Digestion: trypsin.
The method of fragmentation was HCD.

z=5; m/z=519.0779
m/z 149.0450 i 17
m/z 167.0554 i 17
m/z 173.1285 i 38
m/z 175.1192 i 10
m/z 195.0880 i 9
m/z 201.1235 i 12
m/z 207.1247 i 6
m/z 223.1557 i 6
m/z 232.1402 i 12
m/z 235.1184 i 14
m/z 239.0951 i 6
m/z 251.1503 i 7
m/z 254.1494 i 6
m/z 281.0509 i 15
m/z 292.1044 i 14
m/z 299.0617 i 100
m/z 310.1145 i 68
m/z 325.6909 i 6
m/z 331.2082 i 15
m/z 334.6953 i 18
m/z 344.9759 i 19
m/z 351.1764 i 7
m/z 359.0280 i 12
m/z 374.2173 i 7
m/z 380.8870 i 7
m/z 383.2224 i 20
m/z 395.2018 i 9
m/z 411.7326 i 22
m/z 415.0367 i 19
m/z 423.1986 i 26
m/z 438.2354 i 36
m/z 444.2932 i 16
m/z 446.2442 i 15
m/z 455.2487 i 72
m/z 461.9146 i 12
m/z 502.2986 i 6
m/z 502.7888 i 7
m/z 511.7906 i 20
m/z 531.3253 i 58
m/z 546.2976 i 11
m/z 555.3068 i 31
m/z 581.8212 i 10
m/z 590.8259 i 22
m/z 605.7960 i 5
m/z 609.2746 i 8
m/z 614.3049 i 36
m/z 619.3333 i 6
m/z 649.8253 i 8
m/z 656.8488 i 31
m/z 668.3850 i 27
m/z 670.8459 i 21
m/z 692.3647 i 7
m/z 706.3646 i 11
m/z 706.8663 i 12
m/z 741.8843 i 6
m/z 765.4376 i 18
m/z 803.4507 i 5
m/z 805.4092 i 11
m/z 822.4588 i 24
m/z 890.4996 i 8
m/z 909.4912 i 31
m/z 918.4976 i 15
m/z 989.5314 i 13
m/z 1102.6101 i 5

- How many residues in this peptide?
  Peptide length = 24 residues.

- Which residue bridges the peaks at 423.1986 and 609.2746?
  Observed 186.0760, residue mass 186.0793, matched to tryptophan (W).

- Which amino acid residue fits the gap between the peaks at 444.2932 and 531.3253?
  The difference is 87.0321, which corresponds to serine (S), residue mass 87.0320.

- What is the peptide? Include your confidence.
  #1 DGHLWKYRGNLAASLSGPHSIVGR (very high, 99%)

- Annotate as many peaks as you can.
  - 175.1192: y1
- 232.1402: y2
- 331.2082: y3
- 444.2932: y4
- 531.3253: y5
- 668.3850: y6
- 334.6953: y6++
- 765.4376: y7
- 383.2224: y7++
- 822.4588: y8
- 411.7326: y8++
- 909.4912: y9
- 455.2487: y9++
- 511.7906: y10++
- 555.3068: y11++
- 590.8259: y12++
- 310.1145: b3
- 423.1986: b4
- 609.2746: b5
- 614.3049: b10++
- 670.8459: b11++
- 706.3646: b12++
- 741.8843: b13++
- 325.6909: y6-H2O++
- 374.2173: y7-H2O++
- 446.2442: y9-H2O++
- 502.7888: y10-H2O++
- 546.2976: y11-H2O++
- 581.8212: y12-H2O++
- 292.1044: b3-H2O
- 605.7960: b10-NH3++
- 395.2018: a4
- 173.1285: internal SL-CO
- 195.0880: internal GH
- 201.1235: internal SL
- 207.1247: internal PH-CO
- 223.1557: internal HL-CO
- 235.1184: internal PH
- 251.1503: internal HL
- 706.8663: b12++ isotope

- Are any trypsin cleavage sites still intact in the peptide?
  The peptide has 2, after K6 and R8.